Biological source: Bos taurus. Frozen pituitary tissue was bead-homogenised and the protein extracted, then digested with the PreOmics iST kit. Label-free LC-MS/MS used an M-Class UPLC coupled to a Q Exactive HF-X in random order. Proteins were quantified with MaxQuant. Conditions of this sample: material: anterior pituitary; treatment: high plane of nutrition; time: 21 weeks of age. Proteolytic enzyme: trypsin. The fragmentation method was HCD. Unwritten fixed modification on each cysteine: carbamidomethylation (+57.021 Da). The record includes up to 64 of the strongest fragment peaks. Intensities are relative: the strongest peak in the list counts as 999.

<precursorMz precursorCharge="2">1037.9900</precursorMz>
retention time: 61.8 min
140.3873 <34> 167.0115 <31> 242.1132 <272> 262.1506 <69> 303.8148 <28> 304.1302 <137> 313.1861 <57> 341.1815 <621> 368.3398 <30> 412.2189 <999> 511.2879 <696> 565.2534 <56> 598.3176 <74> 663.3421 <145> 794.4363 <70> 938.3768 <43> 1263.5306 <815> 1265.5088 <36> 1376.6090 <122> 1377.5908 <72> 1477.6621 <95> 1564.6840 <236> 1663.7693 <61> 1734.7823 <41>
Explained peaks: [(262.1506, "y2 +SR"), (565.2534, "y5 +SSE"), (938.3768, "y8 +DEE"), (1263.5306, "y11 +PVE"), (1376.6090, "y12 +L"), (1477.6621, "y13 +T"), (1564.6840, "y14 +S"), (1663.7693, "y15 +V"), (1734.7823, "y16 +A"), (242.1132, "b2 +[Acetyl]-AQ"), (341.1815, "b3 +V"), (412.2189, "b4 +A"), (511.2879, "b5 +V"), (598.3176, "b6 +S"), (794.4363, "b8-H2O"), (313.1861, "a3")]
ID: [Acetyl]-AQVAVSTLPVEDEESSESR [confident, 99%]
Modified residues: acetylation on the N-terminus; Mass error: -2.3 ppm; Share of listed intensity explained: 89%; Bonds covered: 10 of 18; Protein: General transcription factor II-I (GTF2I, A7MB80); Position in protein: 2-20; Species: Bos taurus; Observed mass: 2073.965 Da